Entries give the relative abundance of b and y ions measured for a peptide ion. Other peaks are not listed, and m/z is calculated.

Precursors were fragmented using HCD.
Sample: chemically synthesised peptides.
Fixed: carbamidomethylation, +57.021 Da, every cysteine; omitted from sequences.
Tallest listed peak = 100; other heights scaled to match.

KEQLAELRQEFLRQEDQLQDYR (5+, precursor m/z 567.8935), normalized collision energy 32
[175.119,19.0] [y1]
[227.108,1.0] [y3(2+)]
[258.145,4.0] [b2]
[291.138,5.0] [y4(2+)]
[338.182,100.0] [y2]
[347.680,3.0] [y5(2+)]
[386.203,7.0] [b3]
[453.209,46.0] [y3]
[484.780,2.0] [b8(2+)]
[499.287,7.0] [b4]
[547.974,2.0] [b13(3+)]
[570.325,2.0] [b5]
[581.268,64.0] [y4]
[590.660,3.0] [b14(3+)]
[613.330,10.0] [b10(2+)]
[633.674,7.0] [b15(3+)]
[672.017,80.0] [b16(3+)]
[686.865,4.0] [b11(2+)]
[694.352,11.0] [y5]
[699.367,4.0] [b6]
[714.703,59.0] [b17(3+)]
[743.407,4.0] [b12(2+)]
[752.397,4.0] [b18(3+)]
[821.457,1.0] [b13(2+)]
[822.410,4.0] [y6]
[1007.521,10.0] [b16(2+)]
[1071.551,4.0] [b17(2+)]

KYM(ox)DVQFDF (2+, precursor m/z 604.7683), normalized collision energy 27
[166.086,95.0] [y1]
[281.113,83.0] [y2]
[292.166,2.0] [b2]
[327.152,7.0] [b5(2+)]
[428.182,14.0] [y3]
[439.201,12.0] [b3]
[464.715,2.0] [b7(2+)]
[522.229,1.0] [b8(2+)]
[554.228,17.0] [b4]
[556.240,5.0] [y4]
[653.296,60.0] [b5]
[781.355,100.0] [b6]
[928.423,47.0] [b7]
[1043.450,81.0] [b8]

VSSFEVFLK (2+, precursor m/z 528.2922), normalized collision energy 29
[147.113,16.0] [y1]
[187.108,40.0] [b2]
[260.197,11.0] [y2]
[391.726,5.0] [y6(2+)]
[407.265,20.0] [y3]
[506.334,20.0] [y4]
[550.251,5.0] [b5]
[635.376,28.0] [y5]
[782.445,32.0] [y6]
[869.477,99.0] [y7]
[956.509,100.0] [y8]

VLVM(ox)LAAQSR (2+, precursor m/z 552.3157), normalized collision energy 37
[175.119,11.0] [y1]
[213.160,78.0] [b2]
[262.151,7.0] [y2]
[312.228,13.0] [b3]
[390.210,9.0] [y3]
[396.705,7.0] [y7(2+)]
[446.239,3.0] [y8(2+)]
[459.264,4.0] [b4]
[461.247,35.0] [y4]
[532.284,80.0] [y5]
[645.368,100.0] [y6]
[792.403,37.0] [y7]
[891.472,18.0] [y8]
[1004.556,2.0] [y9]

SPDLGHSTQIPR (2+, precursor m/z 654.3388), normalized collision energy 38
[175.119,34.0] [y1]
[185.092,34.0] [b2]
[272.172,44.0] [y2]
[300.119,94.0] [b3]
[385.256,9.0] [y3]
[413.203,5.0] [b4]
[419.730,28.0] [y7(2+)]
[448.241,9.0] [y8(2+)]
[470.225,5.0] [b5]
[504.783,14.0] [y9(2+)]
[513.314,10.0] [y4]
[567.283,6.0] [b11(2+)]
[607.283,8.0] [b6]
[610.823,14.0] [y11(2+)]
[614.362,37.0] [y5]
[701.394,97.0] [y6]
[838.453,44.0] [y7]
[895.474,100.0] [y8]
[1008.559,21.0] [y9]
[1123.585,19.0] [y10]

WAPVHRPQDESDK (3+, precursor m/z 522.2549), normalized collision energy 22
[258.124,19.5] [b2]
[556.260,4.9] [y9(2+)]
[654.321,100.0] [y11(2+)]
[689.839,7.3] [y12(2+)]

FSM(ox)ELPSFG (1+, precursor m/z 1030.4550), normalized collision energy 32
[223.108,22.0] [y2]
[235.108,12.0] [b2]
[310.140,14.0] [y3]
[382.143,26.0] [b3]
[407.193,100.0] [y4]
[511.186,87.0] [b4]
[520.277,11.0] [y5]
[624.270,19.0] [b5]
[721.323,2.0] [b6]
[808.355,2.0] [b7]

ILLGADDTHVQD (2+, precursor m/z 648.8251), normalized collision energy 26
[227.175,91.0] [b2]
[262.103,5.0] [y2]
[340.259,10.0] [b3]
[361.172,2.0] [y3]
[397.281,2.0] [b4]
[450.688,1.0] [y8(2+)]
[468.318,2.0] [b5]
[498.231,5.0] [y4]
[535.741,43.0] [y10(2+)]
[582.306,3.0] [b11(2+)]
[592.283,8.0] [y11(2+)]
[599.278,9.0] [y5]
[714.305,6.0] [y6]
[829.332,18.0] [y7]
[900.369,18.0] [y8]
[936.479,2.0] [b9]
[957.391,91.0] [y9]
[1035.547,4.0] [b10]
[1070.475,100.0] [y10]
[1183.559,8.0] [y11]